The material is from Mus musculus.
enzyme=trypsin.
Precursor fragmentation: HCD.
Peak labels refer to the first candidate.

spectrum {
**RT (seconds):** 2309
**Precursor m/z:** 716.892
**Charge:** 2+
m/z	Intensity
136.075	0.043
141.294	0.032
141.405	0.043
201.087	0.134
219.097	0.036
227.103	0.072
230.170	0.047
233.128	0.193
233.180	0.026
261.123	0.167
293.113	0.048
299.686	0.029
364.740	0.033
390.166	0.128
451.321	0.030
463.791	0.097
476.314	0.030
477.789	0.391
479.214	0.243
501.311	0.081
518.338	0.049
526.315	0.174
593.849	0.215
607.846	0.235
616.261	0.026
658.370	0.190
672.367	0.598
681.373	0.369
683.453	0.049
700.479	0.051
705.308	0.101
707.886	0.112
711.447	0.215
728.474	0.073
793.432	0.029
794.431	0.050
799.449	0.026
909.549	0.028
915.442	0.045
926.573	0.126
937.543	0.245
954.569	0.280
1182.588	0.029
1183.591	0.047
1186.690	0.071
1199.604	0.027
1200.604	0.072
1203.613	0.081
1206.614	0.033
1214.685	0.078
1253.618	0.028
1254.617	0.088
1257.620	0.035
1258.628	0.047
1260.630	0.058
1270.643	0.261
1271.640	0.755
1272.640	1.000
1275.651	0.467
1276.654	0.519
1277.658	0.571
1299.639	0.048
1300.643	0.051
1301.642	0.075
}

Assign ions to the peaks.
219.097: y2, 479.214: y4, 705.308: y6, 915.442: y8, 518.338: b2, 728.474: b4, 954.569: b6, 477.789: b6(2+), 526.315: b7(2+), 1214.685: b8, 607.846: b8(2+), 672.367: b9(2+), 201.087: y2-18, 501.311: b2-17, 711.447: b4-17, 937.543: b6-17, 700.479: a4, 926.573: a6, 1186.690: a8, 707.886: precursor-18(2+), 390.166: int. EPY, 616.261: int. PEPYE, 136.075: Y immonium

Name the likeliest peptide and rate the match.
[TMTpro]-GRPLPEPYEA (prob. 99%)

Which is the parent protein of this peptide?
Lethal(2) giant larvae protein homolog 1 (Llgl1, Q80Y17), residues 799 to 808.